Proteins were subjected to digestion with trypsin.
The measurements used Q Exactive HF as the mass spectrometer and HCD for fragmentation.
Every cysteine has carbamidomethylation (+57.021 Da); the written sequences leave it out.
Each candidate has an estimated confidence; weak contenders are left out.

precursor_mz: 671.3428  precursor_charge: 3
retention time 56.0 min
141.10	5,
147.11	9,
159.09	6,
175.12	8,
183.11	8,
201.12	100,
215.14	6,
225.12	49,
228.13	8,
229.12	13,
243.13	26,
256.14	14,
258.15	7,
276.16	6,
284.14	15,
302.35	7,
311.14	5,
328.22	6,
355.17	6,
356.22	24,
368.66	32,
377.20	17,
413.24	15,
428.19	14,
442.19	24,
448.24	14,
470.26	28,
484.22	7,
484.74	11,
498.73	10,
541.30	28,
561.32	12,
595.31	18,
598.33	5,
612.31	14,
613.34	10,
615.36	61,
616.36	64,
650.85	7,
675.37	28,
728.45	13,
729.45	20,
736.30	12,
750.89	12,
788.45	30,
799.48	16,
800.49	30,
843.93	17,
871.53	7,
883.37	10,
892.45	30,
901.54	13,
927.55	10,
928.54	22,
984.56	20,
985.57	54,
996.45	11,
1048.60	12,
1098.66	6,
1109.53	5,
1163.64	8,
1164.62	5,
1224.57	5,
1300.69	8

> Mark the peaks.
{"147.11": "y1 +K", "276.16": "y2 +E", "377.20": "y3 +T", "448.24": "y4 +A", "561.32": "y5 +L", "675.37": "y6 +N", "788.45": "y7 +L", "901.54": "y8 +L", "1048.60": "y9 +F", "1163.64": "y10 +D", "1300.69": "y11 +H", "650.85": "y11++", "750.89": "y13++ +AE", "843.93": "y14++ +W", "892.45": "y15++ +P", "595.31": "y15+++", "229.12": "b2 +DL", "1224.57": "b10", "258.15": "y2-H2O", "201.12": "a2", "484.22": "internal-PWAE", "736.30": "internal-PWAEHD", "159.09": "immonium W"}

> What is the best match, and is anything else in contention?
{"DLPWAEHDFLLNLATEK": 0.99}